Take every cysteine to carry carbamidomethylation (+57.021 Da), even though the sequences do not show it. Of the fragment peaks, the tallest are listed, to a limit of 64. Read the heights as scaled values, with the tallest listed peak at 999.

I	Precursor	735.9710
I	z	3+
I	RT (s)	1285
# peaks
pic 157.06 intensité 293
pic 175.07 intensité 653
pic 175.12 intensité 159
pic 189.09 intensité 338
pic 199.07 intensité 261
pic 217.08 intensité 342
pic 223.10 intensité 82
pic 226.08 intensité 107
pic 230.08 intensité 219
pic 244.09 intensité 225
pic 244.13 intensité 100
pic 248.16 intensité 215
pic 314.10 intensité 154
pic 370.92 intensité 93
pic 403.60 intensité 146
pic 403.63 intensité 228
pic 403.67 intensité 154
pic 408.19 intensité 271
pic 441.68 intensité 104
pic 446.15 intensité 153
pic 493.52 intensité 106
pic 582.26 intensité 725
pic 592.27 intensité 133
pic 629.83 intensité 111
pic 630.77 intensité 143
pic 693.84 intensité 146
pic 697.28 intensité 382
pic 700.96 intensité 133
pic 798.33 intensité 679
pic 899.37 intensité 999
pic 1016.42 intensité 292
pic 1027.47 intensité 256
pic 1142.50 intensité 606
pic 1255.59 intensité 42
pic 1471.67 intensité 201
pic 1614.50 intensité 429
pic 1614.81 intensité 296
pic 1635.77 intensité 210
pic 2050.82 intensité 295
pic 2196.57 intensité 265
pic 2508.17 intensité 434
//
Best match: SSSEDNDSELDKTTDSSCTK [very high]
Chemical formula: C83H136N24O44S; Precursor error: +2.2 ppm; Matched intensity: 66%; Backbone bonds with an ion: 11 of 19; Protein: protein-serine/threonine phosphatase (A0A3Q0KSI8); Position in protein: 206-225; Order not fixed by the main ion series: S3-D7, S8-E9, T19-K20
Interpreted peaks: y2 248.16; y3 408.19; y5 582.26; y6 697.28; y7 798.33; y8 899.37; y9 1027.47; y10 1142.50; y11 1255.59; y13 1471.67; y18^2 1016.42; b2 175.07; y8-17^2 441.68; b2-18 157.06; b3-18 244.09; int. SE-28 189.09; int. SE-18 199.07; int. SE 217.08; int. DN 230.08; int. DK 244.13; int. SEDN 446.15

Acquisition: Sample origin: Schistosoma mansoni. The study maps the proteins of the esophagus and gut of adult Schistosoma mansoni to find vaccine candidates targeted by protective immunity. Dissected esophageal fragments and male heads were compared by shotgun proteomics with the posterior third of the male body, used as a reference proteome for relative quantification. The sample: material: esophageal fragment; time: adult, 45 days after mouse infection. Proteolysis: trypsin.